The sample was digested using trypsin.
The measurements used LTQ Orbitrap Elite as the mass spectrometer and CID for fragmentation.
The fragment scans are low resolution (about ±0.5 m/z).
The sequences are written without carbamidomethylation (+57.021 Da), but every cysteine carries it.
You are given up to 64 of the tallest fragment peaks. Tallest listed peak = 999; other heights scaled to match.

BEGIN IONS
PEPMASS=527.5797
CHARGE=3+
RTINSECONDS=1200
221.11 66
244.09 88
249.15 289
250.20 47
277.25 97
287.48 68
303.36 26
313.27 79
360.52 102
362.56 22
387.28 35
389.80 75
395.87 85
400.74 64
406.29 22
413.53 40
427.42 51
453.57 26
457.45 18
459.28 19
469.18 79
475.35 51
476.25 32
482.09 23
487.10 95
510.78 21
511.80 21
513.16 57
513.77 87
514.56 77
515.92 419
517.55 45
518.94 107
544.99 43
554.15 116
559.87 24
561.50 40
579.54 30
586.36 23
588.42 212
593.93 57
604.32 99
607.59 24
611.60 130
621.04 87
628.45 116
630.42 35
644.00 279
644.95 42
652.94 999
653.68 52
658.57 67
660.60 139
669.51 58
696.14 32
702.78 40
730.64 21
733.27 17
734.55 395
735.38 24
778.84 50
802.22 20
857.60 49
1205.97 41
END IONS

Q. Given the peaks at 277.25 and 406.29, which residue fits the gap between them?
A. The peaks are 129.04 apart, matching glutamate (E) with residue mass 129.04.

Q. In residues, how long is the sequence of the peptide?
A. The peptide has 14 residues.

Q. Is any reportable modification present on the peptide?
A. Yes, this peptide has oxidation on M8.

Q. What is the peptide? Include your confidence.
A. IYESHVGM(ox)SSTEPK (0.99)

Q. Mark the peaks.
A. 244.09 -> y(2), 249.15 -> a(2), 277.25 -> b(2), 406.29 -> b(3), 510.78 -> b(9)²⁺, 544.99 -> y(10)²⁺, 554.15 -> b(10)²⁺, 588.42 -> y(11)²⁺, 644.00 -> y(12)-H2O²⁺, 652.94 -> y(12)²⁺, 660.60 -> b(12)-H2O²⁺, 669.51 -> b(12)²⁺, 734.55 -> y(13)²⁺